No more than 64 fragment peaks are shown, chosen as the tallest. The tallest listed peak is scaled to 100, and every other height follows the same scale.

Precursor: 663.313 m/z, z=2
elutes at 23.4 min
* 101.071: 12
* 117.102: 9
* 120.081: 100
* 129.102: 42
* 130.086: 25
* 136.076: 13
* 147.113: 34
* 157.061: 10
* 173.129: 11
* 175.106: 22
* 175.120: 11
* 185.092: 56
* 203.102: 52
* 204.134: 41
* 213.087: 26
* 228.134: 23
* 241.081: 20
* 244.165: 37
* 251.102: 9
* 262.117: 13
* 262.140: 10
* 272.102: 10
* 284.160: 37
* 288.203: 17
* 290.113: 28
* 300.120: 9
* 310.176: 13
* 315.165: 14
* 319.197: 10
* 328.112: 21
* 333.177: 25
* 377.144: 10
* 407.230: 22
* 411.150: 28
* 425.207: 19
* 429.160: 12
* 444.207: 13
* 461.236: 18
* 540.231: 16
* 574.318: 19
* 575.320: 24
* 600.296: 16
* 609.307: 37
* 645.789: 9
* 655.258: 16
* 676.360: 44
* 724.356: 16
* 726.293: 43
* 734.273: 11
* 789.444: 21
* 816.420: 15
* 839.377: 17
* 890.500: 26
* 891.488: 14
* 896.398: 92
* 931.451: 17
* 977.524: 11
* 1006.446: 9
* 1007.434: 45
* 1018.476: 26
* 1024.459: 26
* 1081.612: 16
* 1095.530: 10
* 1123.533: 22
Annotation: 147.113 = y1+ | 262.140 = y2+ | 425.207 = y3+ | 540.231 = y4+ | 655.258 = y5+ | 726.293 = y6+ | 839.377 = y7+ | 896.398 = y8+ | 1024.459 = y9+ | 1123.533 = y10+ | 203.102 = b2+ | 129.102 = y1-H2O+ | 130.086 = y1-NH3+ | 1006.446 = y9-H2O+ | 1007.434 = y9-NH3+ | 185.092 = b2-H2O+ | 284.160 = b3-H2O+ | 175.106 = a2+ | 101.071 = immonium Q | 136.076 = immonium Y
Likeliest peptide: TTVQGIADDYDK - 0.99
Mods: none; Molecular formula: C56H88N14O23; Explained intensity: 41%; Order taken from the database: none

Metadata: The sample is from Homo sapiens. Recorded for this sample: run type: fraction series; strain: Hep3B; material: cells; health: hepatocellular carcinoma; method: Q Exactive, data-dependent LC-MS/MS; fraction: fraction 17. Precursor fragmentation: HCD.